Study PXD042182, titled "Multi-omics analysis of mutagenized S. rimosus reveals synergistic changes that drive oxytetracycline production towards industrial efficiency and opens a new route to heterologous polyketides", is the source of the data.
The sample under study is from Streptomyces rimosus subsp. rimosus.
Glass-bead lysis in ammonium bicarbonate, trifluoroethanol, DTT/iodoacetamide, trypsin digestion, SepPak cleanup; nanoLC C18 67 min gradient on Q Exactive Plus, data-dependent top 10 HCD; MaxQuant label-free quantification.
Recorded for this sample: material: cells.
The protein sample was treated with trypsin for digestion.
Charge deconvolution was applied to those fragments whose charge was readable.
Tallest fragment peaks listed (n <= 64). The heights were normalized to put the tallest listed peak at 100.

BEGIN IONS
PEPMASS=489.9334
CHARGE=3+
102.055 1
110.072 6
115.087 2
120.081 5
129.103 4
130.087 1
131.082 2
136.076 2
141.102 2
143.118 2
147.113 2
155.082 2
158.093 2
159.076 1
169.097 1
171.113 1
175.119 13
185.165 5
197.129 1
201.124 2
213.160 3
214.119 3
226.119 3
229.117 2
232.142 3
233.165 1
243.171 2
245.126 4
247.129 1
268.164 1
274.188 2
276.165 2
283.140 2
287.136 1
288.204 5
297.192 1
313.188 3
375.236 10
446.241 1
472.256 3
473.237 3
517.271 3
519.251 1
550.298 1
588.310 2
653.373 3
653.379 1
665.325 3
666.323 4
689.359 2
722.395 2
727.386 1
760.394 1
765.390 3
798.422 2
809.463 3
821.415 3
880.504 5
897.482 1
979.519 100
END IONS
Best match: VNVIPGQATAAVDGR - 99%
PTMs: none | Molecular formula: C62H106N20O21 | Theoretical neutral mass: 1466.7841 Da | Share of listed intensity explained: 16% | Bonds covered: 10 of 14 | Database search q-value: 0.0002 | From protein: Succinyl-diaminopimelate desuccinylase (dapE4, A0ABY3ZEZ4) | Taxon: Streptomyces rimosus | Neutral mass: 1466.778 Da | Residues whose order the peaks leave open: V1-N2, I4-P5, G6-Q7, V12-D13
Identified fragments:
175.12	y1+
880.50	b9+
214.12	b2+
473.24	y10++
232.14	y2+
517.27	y5+
313.19	b3+
689.36	y7+
158.09	y1-NH3+
588.31	y6+
760.39	y8+
446.24	y4+